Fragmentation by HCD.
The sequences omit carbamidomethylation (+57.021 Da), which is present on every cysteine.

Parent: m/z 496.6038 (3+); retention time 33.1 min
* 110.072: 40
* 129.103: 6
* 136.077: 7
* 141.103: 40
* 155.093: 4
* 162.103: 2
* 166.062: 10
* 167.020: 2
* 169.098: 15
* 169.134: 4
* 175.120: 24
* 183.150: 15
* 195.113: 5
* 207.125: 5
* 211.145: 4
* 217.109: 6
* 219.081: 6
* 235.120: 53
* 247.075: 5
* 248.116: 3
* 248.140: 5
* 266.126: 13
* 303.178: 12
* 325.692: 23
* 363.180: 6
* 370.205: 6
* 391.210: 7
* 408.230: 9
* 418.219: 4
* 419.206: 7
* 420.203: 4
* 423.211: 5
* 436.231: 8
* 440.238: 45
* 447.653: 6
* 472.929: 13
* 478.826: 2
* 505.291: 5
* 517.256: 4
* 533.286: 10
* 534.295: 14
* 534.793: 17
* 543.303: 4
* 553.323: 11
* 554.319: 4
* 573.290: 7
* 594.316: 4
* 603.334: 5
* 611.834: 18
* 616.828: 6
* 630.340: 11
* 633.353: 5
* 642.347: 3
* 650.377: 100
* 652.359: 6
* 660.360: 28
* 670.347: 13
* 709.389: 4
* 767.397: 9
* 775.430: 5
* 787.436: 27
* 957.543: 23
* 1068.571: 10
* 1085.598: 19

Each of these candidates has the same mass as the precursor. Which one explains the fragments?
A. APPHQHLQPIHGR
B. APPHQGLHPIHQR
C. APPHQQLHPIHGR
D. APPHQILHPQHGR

Option: B; peptide: APPHQGLHPIHQR.

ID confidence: very high, 99%
Peak assignments: 650.377 -> y5, 235.120 -> internal PH, 440.238 -> y3, 110.072 -> H immonium, 141.103 -> a2, 660.360 -> y11^2, 787.436 -> y6, 175.120 -> y1, 325.692 -> y5^2, 957.543 -> y8, 1085.598 -> y9, 611.834 -> y10^2, 534.793 -> y9-NH3^2, 169.098 -> b2, 183.150 -> internal PI-CO, 266.126 -> internal HQ, 670.347 -> internal PHQGLH, 472.929 -> y12^3, 303.178 -> y2, 553.323 -> y4, 630.340 -> internal PPHQGL, 533.286 -> internal PHQGL, 1068.571 -> y9-NH3, 436.231 -> internal HQGL, 363.180 -> internal PHQ, 423.211 -> y3-NH3, 207.125 -> internal PH-CO, 633.353 -> y5-NH3, 195.113 -> internal PP, 248.140 -> b3-H2O, 420.203 -> internal PHQG, 543.303 -> y9^2, 517.256 -> internal PPHQG, 211.145 -> internal PI